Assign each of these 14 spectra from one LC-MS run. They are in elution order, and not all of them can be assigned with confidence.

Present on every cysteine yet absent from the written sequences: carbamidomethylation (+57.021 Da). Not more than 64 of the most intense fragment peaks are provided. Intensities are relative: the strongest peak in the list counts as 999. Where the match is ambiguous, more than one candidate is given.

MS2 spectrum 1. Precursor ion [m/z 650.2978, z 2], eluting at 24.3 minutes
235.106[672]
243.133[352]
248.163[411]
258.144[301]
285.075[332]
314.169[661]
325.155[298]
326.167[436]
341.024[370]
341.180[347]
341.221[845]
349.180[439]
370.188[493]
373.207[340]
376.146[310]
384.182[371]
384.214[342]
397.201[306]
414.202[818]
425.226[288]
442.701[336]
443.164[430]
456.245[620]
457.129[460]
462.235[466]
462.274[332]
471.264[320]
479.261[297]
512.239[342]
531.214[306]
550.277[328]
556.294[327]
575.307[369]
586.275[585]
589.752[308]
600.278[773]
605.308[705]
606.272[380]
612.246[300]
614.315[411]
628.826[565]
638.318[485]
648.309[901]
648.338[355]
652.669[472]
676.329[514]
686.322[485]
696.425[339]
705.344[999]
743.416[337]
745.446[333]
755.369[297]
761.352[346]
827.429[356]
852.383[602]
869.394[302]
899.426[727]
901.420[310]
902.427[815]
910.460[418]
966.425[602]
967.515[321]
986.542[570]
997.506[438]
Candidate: YAVNM[Oxidation]VDESGAK
Probability correct: 0.90
Elemental formula: C54H86N14O21S; Order not shown by the fragments: Y1-A2, D7-K12
Fragment matches:
y6 606.272
y7 705.344
y8 852.383
y9 966.425
b2 235.106
y3-NH3 258.144
y9-CH4SO 902.427

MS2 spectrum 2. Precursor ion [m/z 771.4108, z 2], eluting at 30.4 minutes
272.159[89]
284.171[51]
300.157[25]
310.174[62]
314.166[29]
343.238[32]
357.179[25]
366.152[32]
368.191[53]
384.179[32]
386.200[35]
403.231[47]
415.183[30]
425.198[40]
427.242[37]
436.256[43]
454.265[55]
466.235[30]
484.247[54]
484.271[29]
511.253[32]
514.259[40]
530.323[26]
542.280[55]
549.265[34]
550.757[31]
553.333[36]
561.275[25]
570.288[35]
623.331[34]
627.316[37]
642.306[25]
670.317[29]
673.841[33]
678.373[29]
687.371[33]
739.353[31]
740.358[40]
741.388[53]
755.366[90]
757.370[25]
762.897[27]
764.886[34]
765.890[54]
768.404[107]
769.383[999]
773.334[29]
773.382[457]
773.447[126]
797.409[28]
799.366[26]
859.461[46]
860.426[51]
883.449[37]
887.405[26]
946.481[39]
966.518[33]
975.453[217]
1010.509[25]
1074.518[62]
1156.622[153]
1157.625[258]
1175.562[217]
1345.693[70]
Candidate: ADAKPSLAEEAVAAAK
Probability correct: 0.90
Elemental formula: C66H112N18O24; Order not shown by the fragments: A1-D2, A3-K4, P5-S6, A8-E9, A11-A13, A14-K16
Fragment matches:
y6 530.323
y9 859.461
y12 1156.622
y14(2+) 678.373
b4 386.200
b6 570.288
b9 883.449
b13(2+) 627.316
y3-NH3 272.159
b4-H2O 368.191
b5-NH3 466.235
precursor-NH3(2+) 762.897

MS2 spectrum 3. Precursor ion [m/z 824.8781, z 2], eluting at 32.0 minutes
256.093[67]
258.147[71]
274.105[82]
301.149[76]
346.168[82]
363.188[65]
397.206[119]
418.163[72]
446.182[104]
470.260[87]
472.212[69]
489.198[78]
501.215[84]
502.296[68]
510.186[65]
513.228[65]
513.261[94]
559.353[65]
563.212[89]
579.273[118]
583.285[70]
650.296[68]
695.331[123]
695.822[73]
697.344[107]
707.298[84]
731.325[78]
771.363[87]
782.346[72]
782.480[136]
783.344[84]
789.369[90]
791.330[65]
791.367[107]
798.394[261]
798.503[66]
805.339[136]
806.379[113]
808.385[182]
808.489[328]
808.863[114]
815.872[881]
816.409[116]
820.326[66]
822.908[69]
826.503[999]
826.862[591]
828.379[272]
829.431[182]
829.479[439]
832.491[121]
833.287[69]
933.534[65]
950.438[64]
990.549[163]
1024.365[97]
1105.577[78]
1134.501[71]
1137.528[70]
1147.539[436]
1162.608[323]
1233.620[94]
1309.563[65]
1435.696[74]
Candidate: EEDKPNFTGSFYSK
Probability correct: 0.90
Elemental formula: C74H105N17O26; Order not shown by the fragments: D3-K4, P5-F7, T8-F11, Y12-K14
Fragment matches:
y3 397.206
y7 789.369
y10 1147.539
y12(2+) 695.822
y7-H2O 771.363
b8-H2O(2+) 472.212
b9-NH3(2+) 501.215
precursor-H2O(2+) 815.872

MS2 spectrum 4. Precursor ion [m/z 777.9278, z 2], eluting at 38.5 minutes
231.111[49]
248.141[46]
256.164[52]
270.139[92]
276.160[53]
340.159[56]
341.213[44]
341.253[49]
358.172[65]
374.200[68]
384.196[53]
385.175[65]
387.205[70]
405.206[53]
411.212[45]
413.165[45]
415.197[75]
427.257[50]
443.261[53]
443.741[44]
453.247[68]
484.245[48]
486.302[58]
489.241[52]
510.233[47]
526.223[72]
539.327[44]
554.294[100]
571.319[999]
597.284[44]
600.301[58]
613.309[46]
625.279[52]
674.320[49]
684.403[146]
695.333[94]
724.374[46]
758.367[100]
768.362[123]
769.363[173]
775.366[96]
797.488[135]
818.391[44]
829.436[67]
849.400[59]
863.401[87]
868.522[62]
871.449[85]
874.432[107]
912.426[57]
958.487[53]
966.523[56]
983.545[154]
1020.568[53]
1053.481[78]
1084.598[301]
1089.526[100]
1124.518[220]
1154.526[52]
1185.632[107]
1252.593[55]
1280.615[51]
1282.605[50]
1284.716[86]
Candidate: AAQSLTDALIPQAQK
Probability correct: 0.99
Elemental formula: C67H115N19O23; Order not shown by the fragments: A1-Q3, P11-K15
Fragment matches:
y5 571.319
y6 684.403
y7 797.488
y8 868.522
y9 983.545
y10 1084.598
y12 1284.716
b4 358.172
b8 758.367
b9 871.449
b4-H2O 340.159
b5-H2O 453.247
b6-H2O 554.294
b10-H2O 966.523

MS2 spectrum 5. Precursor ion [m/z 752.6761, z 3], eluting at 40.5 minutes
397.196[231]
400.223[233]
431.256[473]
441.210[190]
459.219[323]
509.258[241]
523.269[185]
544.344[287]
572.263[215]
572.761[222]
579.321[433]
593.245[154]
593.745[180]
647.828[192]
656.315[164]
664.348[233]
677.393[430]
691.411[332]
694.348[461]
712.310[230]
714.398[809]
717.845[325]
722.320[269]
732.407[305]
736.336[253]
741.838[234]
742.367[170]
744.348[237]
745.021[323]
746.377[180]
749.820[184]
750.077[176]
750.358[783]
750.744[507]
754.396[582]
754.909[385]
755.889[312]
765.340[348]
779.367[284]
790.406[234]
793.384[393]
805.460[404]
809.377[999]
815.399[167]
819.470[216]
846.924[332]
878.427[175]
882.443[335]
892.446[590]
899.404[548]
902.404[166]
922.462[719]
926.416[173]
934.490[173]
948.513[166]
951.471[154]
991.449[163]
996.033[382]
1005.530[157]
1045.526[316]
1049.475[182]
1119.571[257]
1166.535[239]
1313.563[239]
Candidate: ASVNSPTASQM[Oxidation]DELDDFSIGR
Probability correct: 0.90
Elemental formula: C92H146N26O38S; Order not shown by the fragments: A1-S2, V3-S5, P6-S9, D12-E13, F17-R21
Fragment matches:
y5 579.321
y6 694.348
y7 809.377
y8 922.462
y10 1166.535
y11 1313.563
y16(2+) 899.404
y19(2+) 1049.475
b5 459.219
b9 815.399
y12-H2O(2+) 712.310
b5-H2O 441.210
b10-NH3 926.416

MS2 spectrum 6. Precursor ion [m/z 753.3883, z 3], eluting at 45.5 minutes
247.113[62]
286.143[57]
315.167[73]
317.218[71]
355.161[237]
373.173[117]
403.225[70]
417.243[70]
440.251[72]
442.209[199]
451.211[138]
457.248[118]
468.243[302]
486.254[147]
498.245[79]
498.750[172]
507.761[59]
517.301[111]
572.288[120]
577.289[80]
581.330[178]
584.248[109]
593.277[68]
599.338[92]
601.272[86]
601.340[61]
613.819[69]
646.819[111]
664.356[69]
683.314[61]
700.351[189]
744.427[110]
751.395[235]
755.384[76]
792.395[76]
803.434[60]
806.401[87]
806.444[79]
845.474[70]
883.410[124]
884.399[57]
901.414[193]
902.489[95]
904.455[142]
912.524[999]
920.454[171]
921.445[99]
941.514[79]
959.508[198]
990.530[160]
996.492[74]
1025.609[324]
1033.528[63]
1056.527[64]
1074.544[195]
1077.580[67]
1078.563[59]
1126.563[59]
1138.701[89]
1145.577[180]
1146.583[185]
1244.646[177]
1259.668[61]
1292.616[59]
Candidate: QAAMQAVNSLVADGGTNIAEGLK
Probability correct: 0.99
Elemental formula: C94H160N28O34S; Order not shown by the fragments: Q1-A6, N8-S9, N17-I18, A19-E20, G21-K23
Fragment matches:
y3 317.218
y5 517.301
y7 744.427
y8 845.474
y9 902.489
y10 959.508
y11 1074.544
y12 1145.577
y13 1244.646
b6 601.272
b7 700.351
b9 901.414
y10-H2O 941.514
y11-H2O 1056.527
y13-H2O(2+) 613.819
b6-NH3 584.248
b7-NH3 683.314
b9-H2O 883.410
b9-NH3 884.399
b10-H2O 996.492
internal-NSL 315.167
y12 M+1 1146.583

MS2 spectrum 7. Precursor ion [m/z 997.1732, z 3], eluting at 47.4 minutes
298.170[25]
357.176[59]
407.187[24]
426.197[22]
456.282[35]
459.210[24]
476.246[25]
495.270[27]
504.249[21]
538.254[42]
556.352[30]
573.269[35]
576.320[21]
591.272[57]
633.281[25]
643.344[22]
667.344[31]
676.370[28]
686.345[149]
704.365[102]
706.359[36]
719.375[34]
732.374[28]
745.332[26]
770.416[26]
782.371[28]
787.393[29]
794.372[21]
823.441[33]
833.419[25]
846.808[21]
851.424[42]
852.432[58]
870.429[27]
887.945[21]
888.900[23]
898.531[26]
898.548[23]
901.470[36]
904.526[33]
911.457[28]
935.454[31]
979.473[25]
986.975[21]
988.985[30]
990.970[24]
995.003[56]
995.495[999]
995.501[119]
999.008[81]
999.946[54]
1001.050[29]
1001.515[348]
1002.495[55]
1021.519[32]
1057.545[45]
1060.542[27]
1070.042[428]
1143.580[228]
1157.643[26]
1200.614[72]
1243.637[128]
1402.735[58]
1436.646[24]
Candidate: LDQFSIFPGQVVGIEGQNPSGHYLTASK
Probability correct: 0.90
Elemental formula: C135H205N35O42; Order not shown by the fragments: L1-Q3, G9-N18, P19-K28
Fragment matches:
y10 1060.542
y20(2+) 1021.519
y21(2+) 1070.042
y22(2+) 1143.580
y24(2+) 1243.637
b3 357.176
b4 504.249
b5 591.272
b6 704.365
b7 851.424
y17-H2O(2+) 870.429
b5-H2O 573.269
b6-H2O 686.345
b7-H2O 833.419
a6 676.370
a7 823.441

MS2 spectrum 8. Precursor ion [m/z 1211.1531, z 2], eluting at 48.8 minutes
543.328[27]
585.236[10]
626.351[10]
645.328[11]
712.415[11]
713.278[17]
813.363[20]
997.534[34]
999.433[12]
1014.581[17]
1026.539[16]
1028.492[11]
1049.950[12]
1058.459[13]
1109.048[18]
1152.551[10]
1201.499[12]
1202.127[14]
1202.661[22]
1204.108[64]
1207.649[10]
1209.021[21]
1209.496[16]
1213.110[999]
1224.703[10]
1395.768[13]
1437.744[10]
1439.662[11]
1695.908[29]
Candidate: QVSLPTATLDGPSPPVGALSSALSR
Probability correct: 0.60
Fragment matches:
y15 1395.768
y21(2+) 997.534
b6 626.351
b10 1026.539
precursor-H2O(2+) 1202.127
precursor-NH3(2+) 1202.661

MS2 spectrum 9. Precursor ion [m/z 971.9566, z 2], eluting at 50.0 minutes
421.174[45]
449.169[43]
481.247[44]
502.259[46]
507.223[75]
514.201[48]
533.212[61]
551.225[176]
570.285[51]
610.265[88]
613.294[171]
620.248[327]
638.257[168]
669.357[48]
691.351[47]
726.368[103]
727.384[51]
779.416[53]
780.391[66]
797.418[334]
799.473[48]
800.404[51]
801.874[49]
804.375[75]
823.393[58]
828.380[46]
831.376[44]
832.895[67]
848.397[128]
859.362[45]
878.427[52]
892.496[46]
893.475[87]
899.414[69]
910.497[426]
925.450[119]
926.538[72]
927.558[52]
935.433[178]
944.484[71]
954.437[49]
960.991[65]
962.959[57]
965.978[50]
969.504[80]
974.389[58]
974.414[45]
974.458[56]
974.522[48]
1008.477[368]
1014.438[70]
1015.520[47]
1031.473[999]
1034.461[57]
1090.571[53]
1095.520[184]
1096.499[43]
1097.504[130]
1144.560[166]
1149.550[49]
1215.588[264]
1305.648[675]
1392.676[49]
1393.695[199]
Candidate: FMGSGASPLSPDVM[Oxidation]DFLR
Probability correct: 0.90
Elemental formula: C85H131N21O27S2; Order not shown by the fragments: F1-M2, S4-A6, P8-L9, P11-R18
Fragment matches:
y8 1008.477
y9 1095.520
y11 1305.648
y12 1392.676
y15(2+) 804.375
y16(2+) 832.895
b6 551.225
b7 638.257
b9 848.397
b10 935.433
y8-CH4SO 944.484
b6-H2O 533.212
b7-H2O 620.248
a7 610.265
precursor-H2O(2+) 962.959

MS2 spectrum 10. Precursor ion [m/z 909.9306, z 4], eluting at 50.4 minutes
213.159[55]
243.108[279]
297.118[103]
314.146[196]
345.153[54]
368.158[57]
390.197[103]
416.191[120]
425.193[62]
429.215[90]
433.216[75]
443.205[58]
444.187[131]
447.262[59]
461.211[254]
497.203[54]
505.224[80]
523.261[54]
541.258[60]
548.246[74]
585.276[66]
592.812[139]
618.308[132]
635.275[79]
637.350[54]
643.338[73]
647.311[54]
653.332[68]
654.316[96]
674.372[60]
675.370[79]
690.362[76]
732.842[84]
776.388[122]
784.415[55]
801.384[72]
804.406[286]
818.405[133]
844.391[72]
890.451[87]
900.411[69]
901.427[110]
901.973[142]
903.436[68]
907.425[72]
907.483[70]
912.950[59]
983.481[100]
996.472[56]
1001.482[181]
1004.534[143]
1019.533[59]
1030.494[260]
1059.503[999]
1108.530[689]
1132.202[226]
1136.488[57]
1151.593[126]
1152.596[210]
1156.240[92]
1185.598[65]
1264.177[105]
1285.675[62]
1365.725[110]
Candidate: GNAAFSSGDFDSAVNHFTDAINLTPTNHVLFSNR
Probability correct: 0.60
Fragment matches:
y4 523.261
y10(2+) 592.812
y11 1285.675
y11(2+) 643.338
y27(3+) 1001.482
y28(3+) 1030.494
y29(3+) 1059.503
y30(3+) 1108.530
y31(3+) 1132.202
b3 243.108
b4 314.146
b5 461.211
b6 548.246
b7 635.275
b4-NH3 297.118
b5-H2O 443.205
b5-NH3 444.187
a5 433.216
internal-VL 213.159
internal-VLFS 447.262

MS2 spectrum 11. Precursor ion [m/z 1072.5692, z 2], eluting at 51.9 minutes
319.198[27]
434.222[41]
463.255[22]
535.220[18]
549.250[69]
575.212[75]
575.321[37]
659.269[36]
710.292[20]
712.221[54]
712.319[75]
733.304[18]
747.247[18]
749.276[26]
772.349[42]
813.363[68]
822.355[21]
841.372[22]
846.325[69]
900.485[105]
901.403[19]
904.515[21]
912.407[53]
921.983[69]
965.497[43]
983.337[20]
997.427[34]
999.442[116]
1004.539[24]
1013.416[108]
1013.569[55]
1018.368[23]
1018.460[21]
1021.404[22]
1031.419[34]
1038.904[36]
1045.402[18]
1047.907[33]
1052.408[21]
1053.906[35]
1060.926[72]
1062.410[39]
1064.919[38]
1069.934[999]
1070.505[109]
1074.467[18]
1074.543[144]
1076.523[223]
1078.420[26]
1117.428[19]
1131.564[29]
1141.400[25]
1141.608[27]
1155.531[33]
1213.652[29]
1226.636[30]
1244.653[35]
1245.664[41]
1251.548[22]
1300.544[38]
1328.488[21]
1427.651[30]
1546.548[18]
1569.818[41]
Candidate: LTSPTGFQVAELPLDPMISK
Probability correct: 0.90
Elemental formula: C97H158N22O30S; Order not shown by the fragments: L1-T2, P4-V9, A10-E11, P13-D15, P16-K20
Fragment matches:
y5 575.321
y8 900.485
y9 1013.569
y11 1213.652
y17(2+) 921.983
y18(2+) 965.497
b11 1131.564
b12 1244.653
b15 1569.818
b12-H2O 1226.636
b12 M+1 1245.664

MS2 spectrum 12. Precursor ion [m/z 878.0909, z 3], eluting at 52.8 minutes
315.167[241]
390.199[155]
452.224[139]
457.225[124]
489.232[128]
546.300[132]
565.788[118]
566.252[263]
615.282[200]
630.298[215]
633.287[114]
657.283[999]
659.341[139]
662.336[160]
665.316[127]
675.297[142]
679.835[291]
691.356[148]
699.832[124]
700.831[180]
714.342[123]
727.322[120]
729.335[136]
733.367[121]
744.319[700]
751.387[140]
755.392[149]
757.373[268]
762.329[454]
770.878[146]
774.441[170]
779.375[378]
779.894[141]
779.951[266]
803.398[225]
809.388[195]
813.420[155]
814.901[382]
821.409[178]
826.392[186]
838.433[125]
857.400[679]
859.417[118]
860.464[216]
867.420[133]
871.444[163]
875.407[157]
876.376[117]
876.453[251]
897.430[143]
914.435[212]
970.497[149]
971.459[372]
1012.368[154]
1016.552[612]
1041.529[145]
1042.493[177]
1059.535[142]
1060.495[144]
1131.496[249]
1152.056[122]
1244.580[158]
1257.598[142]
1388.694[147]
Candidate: LSYTVQEPEDLLLCGGLEYYNR
Probability correct: 0.90
Elemental formula: C117H178N28O39S; Order not shown by the fragments: L1-E7, P8-L12, Y20-R22
Fragment matches:
y3 452.224
y4 615.282
y5 744.319
y6 857.400
y7 914.435
y8 971.459
y9 1131.496
y9(2+) 566.252
y10 1244.580
b7 821.409
b12 1388.694
y15-H2O(2+) 897.430
b5-H2O 546.300
b7-H2O 803.398
b11-H2O 1257.598

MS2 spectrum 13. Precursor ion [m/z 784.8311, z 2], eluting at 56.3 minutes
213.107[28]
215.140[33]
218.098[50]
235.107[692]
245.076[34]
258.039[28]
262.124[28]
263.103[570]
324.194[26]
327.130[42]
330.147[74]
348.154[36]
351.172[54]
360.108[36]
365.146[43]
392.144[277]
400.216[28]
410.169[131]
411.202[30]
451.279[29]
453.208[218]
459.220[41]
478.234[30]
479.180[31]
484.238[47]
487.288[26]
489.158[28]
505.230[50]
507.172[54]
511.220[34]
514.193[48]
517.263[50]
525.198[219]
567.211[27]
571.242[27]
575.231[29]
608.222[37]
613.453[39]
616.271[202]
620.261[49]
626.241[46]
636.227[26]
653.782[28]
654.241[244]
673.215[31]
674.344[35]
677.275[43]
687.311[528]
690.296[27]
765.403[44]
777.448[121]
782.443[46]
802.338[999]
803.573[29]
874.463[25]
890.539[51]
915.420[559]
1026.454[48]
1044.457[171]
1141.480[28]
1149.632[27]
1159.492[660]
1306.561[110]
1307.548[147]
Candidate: DFFDEIDAYYDR
Probability correct: 0.99
Elemental formula: C72H93N15O25; Order not shown by the fragments: D1-F2, Y10-R12
Fragment matches:
y3 453.208
y4 616.271
y5 687.311
y6 802.338
y7 915.420
y8 1044.457
y9 1159.492
y10 1306.561
y10(2+) 653.782
b2 263.103
b3 410.169
b4 525.198
b5 654.241
y8-H2O 1026.454
y9-H2O 1141.480
y9-H2O(2+) 571.242
b5-H2O 636.227
a2 235.107
a5 626.241
internal-DE 245.076
internal-FDE 392.144
internal-FDEI 505.230

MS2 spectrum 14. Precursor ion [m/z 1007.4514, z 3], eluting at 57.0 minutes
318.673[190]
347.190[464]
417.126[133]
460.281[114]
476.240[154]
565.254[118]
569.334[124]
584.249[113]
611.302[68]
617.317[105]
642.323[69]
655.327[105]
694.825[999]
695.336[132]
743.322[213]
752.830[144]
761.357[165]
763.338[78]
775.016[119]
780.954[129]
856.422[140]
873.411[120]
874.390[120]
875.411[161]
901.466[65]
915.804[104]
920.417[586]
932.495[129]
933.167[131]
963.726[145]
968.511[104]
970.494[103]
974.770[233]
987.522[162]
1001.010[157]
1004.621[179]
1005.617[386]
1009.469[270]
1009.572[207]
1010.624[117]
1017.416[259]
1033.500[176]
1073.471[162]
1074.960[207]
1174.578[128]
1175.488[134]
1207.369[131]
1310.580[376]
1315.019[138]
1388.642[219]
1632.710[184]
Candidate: SSINPFDLLNDGDEDPEEIDDETIAEK
Probability correct: 0.90
Elemental formula: C127H194N30O55; Order not shown by the fragments: S1-D7, N10-G12, E14-D15, P16-E18, D20-T23, A25-K27
Fragment matches:
y3 347.190
y4 460.281
y8 920.417
y9 1033.500
y12(2+) 694.825
y15(2+) 874.390
y18(2+) 1017.416
b7 761.357
b9 987.522
b13 1388.642
b15 1632.710
b7-H2O 743.322
b8-H2O 856.422
b9-NH3 970.494
internal-DGDE 417.126

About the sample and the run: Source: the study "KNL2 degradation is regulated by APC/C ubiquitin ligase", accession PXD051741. This sample is of Arabidopsis thaliana origin. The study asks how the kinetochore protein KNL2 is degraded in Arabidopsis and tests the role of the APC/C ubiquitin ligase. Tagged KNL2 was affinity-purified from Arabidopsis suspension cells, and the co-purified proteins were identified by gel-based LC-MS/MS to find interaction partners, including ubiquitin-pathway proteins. The sample: extract: IgG bead affinity purification, in-gel tryptic digest. The digest was prepared with trypsin. Spectra were acquired on maXis.